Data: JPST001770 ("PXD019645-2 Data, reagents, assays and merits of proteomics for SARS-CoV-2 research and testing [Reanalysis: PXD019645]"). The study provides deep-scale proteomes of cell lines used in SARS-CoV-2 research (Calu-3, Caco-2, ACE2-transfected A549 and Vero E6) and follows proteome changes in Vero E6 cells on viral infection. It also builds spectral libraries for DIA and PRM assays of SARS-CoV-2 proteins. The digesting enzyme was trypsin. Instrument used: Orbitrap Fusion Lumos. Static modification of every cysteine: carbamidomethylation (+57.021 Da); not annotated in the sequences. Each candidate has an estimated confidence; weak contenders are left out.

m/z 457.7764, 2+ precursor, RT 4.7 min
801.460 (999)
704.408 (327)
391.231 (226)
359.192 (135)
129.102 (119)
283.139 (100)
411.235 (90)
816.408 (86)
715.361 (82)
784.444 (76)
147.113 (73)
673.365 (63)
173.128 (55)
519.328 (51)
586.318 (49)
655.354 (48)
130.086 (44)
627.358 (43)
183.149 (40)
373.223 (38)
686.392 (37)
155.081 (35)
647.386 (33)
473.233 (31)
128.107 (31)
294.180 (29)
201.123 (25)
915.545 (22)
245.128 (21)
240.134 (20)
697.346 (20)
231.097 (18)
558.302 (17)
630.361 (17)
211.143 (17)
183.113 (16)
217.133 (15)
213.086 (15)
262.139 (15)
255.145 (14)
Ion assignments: y1 +K 147.113; y2 +F 294.180; y3 +P 391.231; y4 +K 519.328; y5 +Q 647.386; y6 +G 704.408; y7 +P 801.460; b2 +LP 211.143; y1-18 129.102; y1-17 130.086; y3-18 373.223; y5-17 630.361; a2 183.149; internal-PG 155.081; internal-PF-28 217.133; internal-PF 245.128; internal-PGQ 283.139; internal-PGQK 411.235; internal-PGQKPF 655.354
Leading candidate: LPGQKPFK - firm, 99%
Modified residues: none
Molecular formula: C44H71N11O10
Error: -0.3 ppm
Matched intensity: 73%
Cleavages seen: 7 of 7
Measured neutral mass: 913.538 Da
Order not fixed by the main ion series: none